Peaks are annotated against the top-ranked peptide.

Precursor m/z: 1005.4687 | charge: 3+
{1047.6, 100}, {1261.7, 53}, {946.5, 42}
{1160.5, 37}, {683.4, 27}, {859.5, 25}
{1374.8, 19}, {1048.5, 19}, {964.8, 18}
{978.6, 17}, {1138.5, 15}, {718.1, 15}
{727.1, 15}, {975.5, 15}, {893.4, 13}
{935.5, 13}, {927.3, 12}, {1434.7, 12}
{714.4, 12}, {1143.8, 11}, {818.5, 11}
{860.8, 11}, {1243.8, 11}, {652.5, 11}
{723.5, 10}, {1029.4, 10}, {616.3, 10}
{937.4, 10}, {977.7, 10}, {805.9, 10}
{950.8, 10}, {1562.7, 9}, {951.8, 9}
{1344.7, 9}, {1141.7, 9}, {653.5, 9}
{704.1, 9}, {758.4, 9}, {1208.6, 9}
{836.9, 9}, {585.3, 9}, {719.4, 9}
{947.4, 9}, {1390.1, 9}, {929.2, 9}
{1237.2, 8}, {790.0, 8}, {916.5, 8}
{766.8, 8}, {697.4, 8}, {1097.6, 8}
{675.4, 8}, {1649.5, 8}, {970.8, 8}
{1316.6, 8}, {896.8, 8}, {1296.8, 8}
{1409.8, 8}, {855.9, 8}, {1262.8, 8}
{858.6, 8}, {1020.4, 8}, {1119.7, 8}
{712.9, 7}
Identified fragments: 1047.6 y9; 1261.7 y11; 946.5 y8; 1160.5 y10; 859.5 y7; 1374.8 y12; 1048.5 y9 iso1; 1138.5 b10; 727.1 b13^2+; 975.5 b9 or b18-18^2+; 1434.7 b26^2+ or b13-18; 714.4 b7; 1562.7 y14; 1344.7 y24^2+; 758.4 y6; 1208.6 y21^2+; 947.4 y8 iso1; 697.4 b7-17; 896.8 y24^3+; 1262.8 y11 iso1
Shortlist: {"TPQNSADC[+57.0215]TYNLSSTLTLTSTQYNS[-18.0106]HK": 0.35, "TPQNSADC[+57.0215]TYNLSSTLTLTST[-18.0106]QYNSHK": 0.30, "TPQNSADC[+57.0215]TYNLSSTLTLT[-18.0106]STQYNSHK": 0.15, "TPQNSADC[+57.0215]TYNLSSTLTLTS[-18.0106]TQYNSHK": 0.05}
The site of the modification is ambiguous.
Observed mass: 3013.384 Da

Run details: Organisms in this study: Mus musculus and Rattus norvegicus. Experimental condition: material: brain membrane fraction; treatment: affinity purification with anti-NRX1-3; method: Orbitrap Elite, CID top10. Proteins were digested with trypsin. MS2 resolution: low (0.5 m/z tolerance).